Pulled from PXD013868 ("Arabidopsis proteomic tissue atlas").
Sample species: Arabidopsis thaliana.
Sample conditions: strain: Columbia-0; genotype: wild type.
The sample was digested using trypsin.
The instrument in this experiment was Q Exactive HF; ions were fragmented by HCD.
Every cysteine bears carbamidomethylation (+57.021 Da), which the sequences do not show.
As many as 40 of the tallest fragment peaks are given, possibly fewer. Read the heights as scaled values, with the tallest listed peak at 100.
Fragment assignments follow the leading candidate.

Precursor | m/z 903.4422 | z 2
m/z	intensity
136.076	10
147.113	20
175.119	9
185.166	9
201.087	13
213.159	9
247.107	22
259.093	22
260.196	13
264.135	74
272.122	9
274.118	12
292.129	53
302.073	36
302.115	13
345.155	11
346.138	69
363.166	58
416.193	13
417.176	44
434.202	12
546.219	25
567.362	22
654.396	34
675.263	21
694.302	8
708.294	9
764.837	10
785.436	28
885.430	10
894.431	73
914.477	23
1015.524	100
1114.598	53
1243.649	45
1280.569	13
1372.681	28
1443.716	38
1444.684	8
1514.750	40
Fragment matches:
| m/z | ion |
|---|---|
| 147.113 | y1 |
| 260.196 | y2 |
| 567.362 | y5 |
| 654.396 | y6 |
| 785.436 | y7 |
| 914.477 | y8 |
| 1015.524 | y9 |
| 1114.598 | y10 |
| 1372.681 | y12 |
| 1443.716 | y13 |
| 1514.750 | y14 |
| 292.129 | b2 |
| 363.166 | b3 |
| 434.202 | b4 |
| 274.118 | b2-H2O |
| 345.155 | b3-H2O |
| 346.138 | b3-NH3 |
| 416.193 | b4-H2O |
| 417.176 | b4-NH3 |
| 546.219 | b5-NH3 |
| 675.263 | b6-NH3 |
| 708.294 | b13-H2O++ |
| 764.837 | b14-H2O++ |
| 264.135 | a2 |
| 894.431 | precursor-H2O++ |
| 201.087 | AE internal |
| 259.093 | EE internal |
| 272.122 | AAE internal |
| 136.076 | Y immonium |
Leading candidate: QYAAEEVTEMSGHLLK
Match probability: 0.99
Modifications: none
Calculated monoisotopic mass: 1804.8665 Da
Mass error: +1.8 ppm
Order not shown by the fragments: Q1-Y2, G12-L14